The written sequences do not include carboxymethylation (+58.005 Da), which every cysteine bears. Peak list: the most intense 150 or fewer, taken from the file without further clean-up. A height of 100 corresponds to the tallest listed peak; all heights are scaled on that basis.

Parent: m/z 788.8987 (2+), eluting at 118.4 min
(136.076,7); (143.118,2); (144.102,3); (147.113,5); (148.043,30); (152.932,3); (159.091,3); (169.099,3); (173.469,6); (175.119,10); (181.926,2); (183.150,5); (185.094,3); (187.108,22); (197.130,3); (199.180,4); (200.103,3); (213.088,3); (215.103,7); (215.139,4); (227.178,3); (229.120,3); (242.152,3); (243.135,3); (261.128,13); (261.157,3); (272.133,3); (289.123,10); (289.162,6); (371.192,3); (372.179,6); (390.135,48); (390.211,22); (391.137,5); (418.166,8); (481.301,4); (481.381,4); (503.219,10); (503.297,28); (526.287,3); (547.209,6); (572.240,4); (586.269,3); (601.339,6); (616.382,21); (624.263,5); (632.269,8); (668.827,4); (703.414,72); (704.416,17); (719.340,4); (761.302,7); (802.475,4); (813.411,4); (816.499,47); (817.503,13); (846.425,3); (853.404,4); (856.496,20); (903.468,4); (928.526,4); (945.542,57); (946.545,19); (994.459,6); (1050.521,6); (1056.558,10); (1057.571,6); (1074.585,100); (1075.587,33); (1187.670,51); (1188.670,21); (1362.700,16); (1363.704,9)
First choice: (+27.99)-DVM(+15.99)LEELSLLTNR (confidence 90%)
PTMs: formylation on the N-terminus and oxidation on M3
Error: +0.9 ppm
Protein's organism: Sus scrofa
Precursor neutral mass: 1575.783 Da
Matched peaks: 175.119 = y(1), 289.162 = y(2), 390.211 = y(3), 503.297 = y(4), 616.382 = y(5), 703.414 = y(6), 816.499 = y(7), 945.542 = y(8), 1074.585 = y(9), 1187.670 = y(10), 390.135 = b(3), 503.219 = b(4), 632.269 = b(5), 761.302 = b(6), 272.133 = y(2)-NH3, 215.103 = a(2), 197.130 = internal LT-H2O, 199.180 = internal LL-CO, 215.139 = internal LT, 227.178 = internal LL, 243.135 = internal LE, 261.128 = internal M(+15.99)L, 372.179 = internal LEE, 391.137 = b(3) isotope, 704.416 = y(6) isotope, 817.503 = y(7) isotope, 946.545 = y(8) isotope, 1075.587 = y(9) isotope, 1188.670 = y(10) isotope

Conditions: The sample under study is from Sus scrofa. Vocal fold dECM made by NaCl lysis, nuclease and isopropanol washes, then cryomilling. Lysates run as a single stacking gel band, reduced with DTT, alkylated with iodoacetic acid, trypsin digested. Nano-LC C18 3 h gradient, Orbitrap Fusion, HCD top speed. The proteins had been digested by trypsin. The spectra were recorded on Orbitrap Fusion.